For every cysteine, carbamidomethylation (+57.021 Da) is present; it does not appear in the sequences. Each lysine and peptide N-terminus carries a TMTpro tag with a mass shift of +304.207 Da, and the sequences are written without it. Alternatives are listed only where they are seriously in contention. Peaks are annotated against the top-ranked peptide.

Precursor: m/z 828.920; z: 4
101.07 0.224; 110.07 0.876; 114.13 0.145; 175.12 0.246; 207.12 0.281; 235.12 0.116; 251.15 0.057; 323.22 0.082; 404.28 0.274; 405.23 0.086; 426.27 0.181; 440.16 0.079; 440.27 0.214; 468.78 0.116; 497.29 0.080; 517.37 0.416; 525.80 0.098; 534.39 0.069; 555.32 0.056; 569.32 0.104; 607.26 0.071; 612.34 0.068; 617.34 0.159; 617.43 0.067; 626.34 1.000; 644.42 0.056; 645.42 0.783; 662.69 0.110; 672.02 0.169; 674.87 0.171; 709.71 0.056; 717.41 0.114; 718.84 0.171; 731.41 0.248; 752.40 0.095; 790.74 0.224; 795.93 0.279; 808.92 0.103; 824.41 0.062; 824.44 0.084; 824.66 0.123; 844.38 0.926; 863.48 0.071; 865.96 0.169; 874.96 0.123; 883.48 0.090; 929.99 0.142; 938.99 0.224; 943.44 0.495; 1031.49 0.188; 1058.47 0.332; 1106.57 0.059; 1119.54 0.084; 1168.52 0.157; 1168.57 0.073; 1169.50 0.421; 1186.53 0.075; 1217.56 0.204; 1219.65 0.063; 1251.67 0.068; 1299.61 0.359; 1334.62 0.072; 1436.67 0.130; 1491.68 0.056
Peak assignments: [(101.07, "Q immonium"), (110.07, "H immonium"), (175.12, "y1"), (207.12, "PH-CO internal"), (235.12, "PH internal"), (251.15, "HL internal"), (404.28, "b1"), (405.23, "y3"), (440.16, "VPY(ph) internal"), (440.27, "b5(2+)"), (468.78, "b6(2+)"), (497.29, "b7(2+)"), (517.37, "b2"), (525.80, "b8(2+)"), (569.32, "b9(2+)"), (617.34, "b10-H2O(2+)"), (617.43, "a3"), (626.34, "b10(2+)"), (645.42, "b3"), (672.02, "b17(3+)"), (674.87, "b11(2+)"), (709.71, "b18(3+)"), (718.84, "y11(2+)"), (731.41, "b12(2+)"), (752.40, "b19(3+)"), (790.74, "b20(3+)"), (795.93, "b13(2+)"), (824.41, "prec-H2O(4+)"), (824.44, "b14(2+)"), (824.66, "prec-NH3(4+)"), (844.38, "y6"), (865.96, "b15-H2O(2+)"), (874.96, "b15(2+)"), (929.99, "b16-H2O(2+)"), (938.99, "b16(2+)"), (943.44, "y7"), (1031.49, "y17(2+)"), (1058.47, "y8"), (1168.52, "y9-H2O"), (1169.50, "y9-NH3"), (1186.53, "y9"), (1217.56, "y22(2+)"), (1251.67, "b10"), (1299.61, "y10"), (1334.62, "y24(2+)"), (1436.67, "y11")]
Assignment: VIQPHGGGSNPLEGTQHLQDVPY(ph)VMVR
Confidence: 0.99
Molecular formula: C136[13C]7H228N39[15N]2O45PS
Intensity explained: 88%
Backbone bonds with an ion: 22 of 26
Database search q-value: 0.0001
Protein: Desmoglein-2 (DSG2, Q14126)
Protein's organism: Homo sapiens
Precursor neutral mass: 3311.651 Da
Order not fixed by the main ion series: P4-H5, P22-V24, M25-V26

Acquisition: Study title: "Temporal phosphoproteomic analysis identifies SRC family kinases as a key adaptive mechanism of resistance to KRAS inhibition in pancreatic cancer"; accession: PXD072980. Origin (species): Homo sapiens. Experimental condition: strain: Panc 04.03; material: pancreatic cancer cells. Peptides were generated by digestion with trypsin. Setup: Orbitrap Exploris 480, HCD.